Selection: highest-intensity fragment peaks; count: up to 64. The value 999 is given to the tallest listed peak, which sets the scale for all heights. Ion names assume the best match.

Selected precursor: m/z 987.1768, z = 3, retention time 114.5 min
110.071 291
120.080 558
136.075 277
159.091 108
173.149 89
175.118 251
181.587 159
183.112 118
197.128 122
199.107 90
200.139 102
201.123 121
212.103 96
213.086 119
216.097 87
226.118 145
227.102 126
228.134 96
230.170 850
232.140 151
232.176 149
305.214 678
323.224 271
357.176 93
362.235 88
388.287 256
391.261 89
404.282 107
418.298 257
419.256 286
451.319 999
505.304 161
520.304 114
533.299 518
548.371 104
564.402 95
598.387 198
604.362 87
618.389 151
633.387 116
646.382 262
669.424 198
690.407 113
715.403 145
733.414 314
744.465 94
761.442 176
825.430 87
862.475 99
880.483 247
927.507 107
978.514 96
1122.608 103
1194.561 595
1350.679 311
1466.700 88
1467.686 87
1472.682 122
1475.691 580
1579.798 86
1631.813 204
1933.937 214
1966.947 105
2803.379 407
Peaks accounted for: {"y1+ +K[TMTpro]": 451.319, "y2+ +F": 598.387, "y3+ +A": 669.424, "y5+ +EE": 927.507, "y15+": 1966.947, "b1+ +[TMTpro]-N": 419.256, "b2+ +N": 533.299, "b3+ +L": 646.382, "b4+ +S": 733.414, "b5+ +F": 880.483, "b7+ +IE": 1122.608, "b12+": 1631.813, "b15+ +STN": 1933.937, "b4-H2O+": 715.403, "b5-H2O+": 862.475, "a1+": 391.261, "a2+": 505.304, "a3+": 618.389, "imm F": 120.080, "tag ion": 305.214}
Rank 1: [TMTpro]-NNLSFIETSALDSTNVEEAFK[TMTpro], carrying a sodium ion in place of a proton (+21.982 Da) at an undetermined site (prob. 90%)
Protein: Ras-related protein Rab-11B (Rab11b, P46638); Protein positions: 146-166; Species: Mus musculus; Precursor neutral mass: 2958.509 Da

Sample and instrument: Species: Mus musculus. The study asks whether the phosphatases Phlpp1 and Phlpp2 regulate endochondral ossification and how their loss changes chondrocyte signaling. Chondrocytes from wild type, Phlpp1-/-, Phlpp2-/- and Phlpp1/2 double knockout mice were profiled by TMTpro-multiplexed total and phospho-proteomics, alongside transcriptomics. The sample: material: chondrocytes; extract: total protein (unenriched); fraction: 01. Protease for the digest: trypsin. Analysis was carried out on Orbitrap Fusion Lumos.